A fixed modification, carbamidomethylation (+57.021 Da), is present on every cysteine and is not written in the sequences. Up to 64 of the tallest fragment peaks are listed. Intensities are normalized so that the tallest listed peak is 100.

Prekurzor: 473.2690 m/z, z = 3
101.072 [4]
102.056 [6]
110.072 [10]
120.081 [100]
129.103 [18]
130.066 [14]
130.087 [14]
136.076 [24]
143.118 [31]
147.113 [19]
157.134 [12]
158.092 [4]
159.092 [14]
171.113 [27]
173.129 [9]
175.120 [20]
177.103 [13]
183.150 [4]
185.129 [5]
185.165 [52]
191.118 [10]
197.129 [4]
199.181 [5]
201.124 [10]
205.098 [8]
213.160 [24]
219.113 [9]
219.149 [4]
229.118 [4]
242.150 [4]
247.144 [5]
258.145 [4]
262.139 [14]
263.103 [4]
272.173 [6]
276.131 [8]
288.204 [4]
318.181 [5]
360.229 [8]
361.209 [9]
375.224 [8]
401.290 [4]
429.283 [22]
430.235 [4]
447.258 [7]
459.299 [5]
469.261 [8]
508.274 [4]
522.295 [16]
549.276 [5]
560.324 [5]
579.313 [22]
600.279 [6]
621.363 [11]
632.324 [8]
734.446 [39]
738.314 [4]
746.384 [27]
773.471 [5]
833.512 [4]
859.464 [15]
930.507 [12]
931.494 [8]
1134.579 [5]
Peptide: VALGFALGEHYLK
Match confidence: fairly confident, 90%
Mods: none
Molecular formula: C68H104N16O17
Theoretical neutral mass: 1416.7765 Da
Share of listed intensity explained: 41%
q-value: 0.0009
Protein match: Tetratricopeptide repeat protein 29 (TTC29, Q57ZB2)
Organism: Trypanosoma brucei
Neutral mass: 1416.785 Da
Stretches of unproven order: V1-A2, G4-F5, G8-E9, H10-L12
What each peak is:
101.072 [4] (n/a)
102.056 [6] (imm. E)
110.072 [10] (imm. H)
120.081 [100] (imm. F)
129.103 [18] (y1-H2O+)
130.066 [14] (n/a)
130.087 [14] (y1-NH3+)
136.076 [24] (imm. Y)
143.118 [31] (a2+)
147.113 [19] (y1+)
157.134 [12] (n/a)
158.092 [4] (n/a)
159.092 [14] (n/a)
171.113 [27] (b2+)
173.129 [9] (n/a)
175.120 [20] (n/a)
177.103 [13] (n/a)
183.150 [4] (n/a)
185.129 [5] (n/a)
185.165 [52] (n/a)
191.118 [10] (n/a)
197.129 [4] (n/a)
199.181 [5] (n/a)
201.124 [10] (n/a)
205.098 [8] (n/a)
213.160 [24] (n/a)
219.113 [9] (n/a)
219.149 [4] (n/a)
229.118 [4] (n/a)
242.150 [4] (internal-ALG)
247.144 [5] (n/a)
258.145 [4] (n/a)
262.139 [14] (n/a)
263.103 [4] (n/a)
272.173 [6] (n/a)
276.131 [8] (n/a)
288.204 [4] (n/a)
318.181 [5] (internal-LGF)
360.229 [8] (n/a)
361.209 [9] (n/a)
375.224 [8] (n/a)
401.290 [4] (n/a)
429.283 [22] (n/a)
430.235 [4] (y7++)
447.258 [7] (n/a)
459.299 [5] (n/a)
469.261 [8] (n/a)
508.274 [4] (n/a)
522.295 [16] (n/a)
549.276 [5] (n/a)
560.324 [5] (y4+)
579.313 [22] (n/a)
600.279 [6] (n/a)
621.363 [11] (n/a)
632.324 [8] (n/a)
734.446 [39] (n/a)
738.314 [4] (n/a)
746.384 [27] (y6+)
773.471 [5] (n/a)
833.512 [4] (n/a)
859.464 [15] (y7+)
930.507 [12] (y8+)
931.494 [8] (n/a)
1134.579 [5] (y10+)

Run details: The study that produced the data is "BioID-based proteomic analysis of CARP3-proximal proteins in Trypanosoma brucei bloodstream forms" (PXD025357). This sample is of Trypanosoma brucei origin. Experimental condition: material: cells; time: bloodstream form. Peptides were produced with trypsin as the protease. The data come from Q Exactive. Charge deconvolution was applied to those fragments whose charge was readable.